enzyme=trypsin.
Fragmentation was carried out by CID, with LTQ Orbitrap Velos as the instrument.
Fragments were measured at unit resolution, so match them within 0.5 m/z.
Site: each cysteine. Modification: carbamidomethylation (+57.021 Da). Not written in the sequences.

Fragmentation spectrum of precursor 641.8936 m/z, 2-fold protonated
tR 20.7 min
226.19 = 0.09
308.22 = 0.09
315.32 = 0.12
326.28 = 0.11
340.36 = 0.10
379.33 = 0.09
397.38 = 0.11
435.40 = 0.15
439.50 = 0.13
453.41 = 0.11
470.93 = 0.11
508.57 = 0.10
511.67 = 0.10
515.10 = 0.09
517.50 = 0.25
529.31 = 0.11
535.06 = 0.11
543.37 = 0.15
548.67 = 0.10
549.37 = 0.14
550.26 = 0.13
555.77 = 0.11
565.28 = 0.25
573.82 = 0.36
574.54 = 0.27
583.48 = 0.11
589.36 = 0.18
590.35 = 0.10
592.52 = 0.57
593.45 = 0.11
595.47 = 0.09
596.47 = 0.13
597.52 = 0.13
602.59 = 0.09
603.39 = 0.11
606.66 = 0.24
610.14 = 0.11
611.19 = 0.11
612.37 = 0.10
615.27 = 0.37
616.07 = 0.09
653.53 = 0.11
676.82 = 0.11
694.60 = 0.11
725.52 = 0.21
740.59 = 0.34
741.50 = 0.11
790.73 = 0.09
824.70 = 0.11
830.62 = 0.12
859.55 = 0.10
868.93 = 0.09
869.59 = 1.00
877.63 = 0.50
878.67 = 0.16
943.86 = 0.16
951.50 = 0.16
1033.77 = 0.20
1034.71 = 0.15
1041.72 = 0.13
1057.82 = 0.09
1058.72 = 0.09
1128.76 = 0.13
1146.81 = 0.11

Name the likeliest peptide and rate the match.
K[Label:13C(6)15N(2)]LGVHSSILNAK[Label:13C(6)15N(2)] 99%

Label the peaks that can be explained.
- y2, 226.19
- y3, 340.36
- y4-H2O, 435.40
- y8 2+, 439.50
- y4, 453.41
- y10 2+, 517.50
- b5, 543.37
- y11 2+, 573.82
- y6, 653.53
- y7, 740.59
- y7 iso1, 741.50
- b8, 830.62
- y8, 877.63
- y8 iso1, 878.67
- y10, 1033.77
- y10 iso1, 1034.71
- b10, 1057.82
- b11, 1128.76
- y11, 1146.81

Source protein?
MORC family CW-type zinc finger protein 3 (Morc3, F7BJB9), residues 547 to 558.